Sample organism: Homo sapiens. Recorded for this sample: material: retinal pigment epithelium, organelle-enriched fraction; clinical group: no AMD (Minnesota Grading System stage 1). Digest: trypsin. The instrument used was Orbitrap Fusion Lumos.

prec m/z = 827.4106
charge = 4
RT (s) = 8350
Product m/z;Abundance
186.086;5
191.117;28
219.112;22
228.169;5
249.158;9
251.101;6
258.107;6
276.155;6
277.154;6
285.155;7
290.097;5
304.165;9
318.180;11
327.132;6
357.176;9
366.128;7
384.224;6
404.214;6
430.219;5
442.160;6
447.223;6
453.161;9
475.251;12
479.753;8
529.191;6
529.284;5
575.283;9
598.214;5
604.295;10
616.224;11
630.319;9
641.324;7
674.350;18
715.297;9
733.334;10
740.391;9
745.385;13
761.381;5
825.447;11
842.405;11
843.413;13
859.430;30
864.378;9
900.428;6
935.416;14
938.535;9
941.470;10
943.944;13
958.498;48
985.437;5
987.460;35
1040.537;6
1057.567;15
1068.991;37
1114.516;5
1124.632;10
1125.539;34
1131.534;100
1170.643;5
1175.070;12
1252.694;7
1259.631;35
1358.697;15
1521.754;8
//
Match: AFVEQVANVVLYSSDYYVKPVAMEEAQEK [0.99]
Modifications: none | Chemical formula: C150H228N34O48S | Calculated mass: 3305.6166 Da | Share of listed intensity explained: 85% | Bond coverage: 24 of 28 | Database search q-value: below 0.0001 | From protein: S-arrestin (SAG, P10523) | Protein positions: 243-271 | Species: Homo sapiens | Stretches of unproven order: A1-F2, D15-Y16, P20-V21, E28-K29
Explained peaks:
ion	m/z
int. AN	186.09
a2	191.12
b2	219.11
int. VK	228.17
int. LY-28	249.16
int. YS	251.10
int. EQ	258.11
y2	276.16
int. LY	277.15
int. VAN	285.16
int. SSD	290.10
b3	318.18
int. YY	327.13
int. VEQ	357.18
int. SDY	366.13
int. VANV	384.22
y3	404.21
int. DYY	442.16
b4	447.22
int. YSSD	453.16
y4	475.25
int. SDYY	529.19
b5	575.28
y5	604.30
y11^2	630.32
b6	674.35
y6	733.33
b7	745.39
y13^2	761.38
b8-17	842.41
b8	859.43
y7	864.38
y15^2	900.43
y8	935.42
b9-17	941.47
y16^2	943.94
b9	958.50
y17^2	987.46
b10-17	1040.54
b10	1057.57
y18^2	1068.99
y10-17	1114.52
y19^2	1125.54
y10	1131.53
b11	1170.64
y20^2	1175.07
y11	1259.63
y12	1358.70
y13	1521.75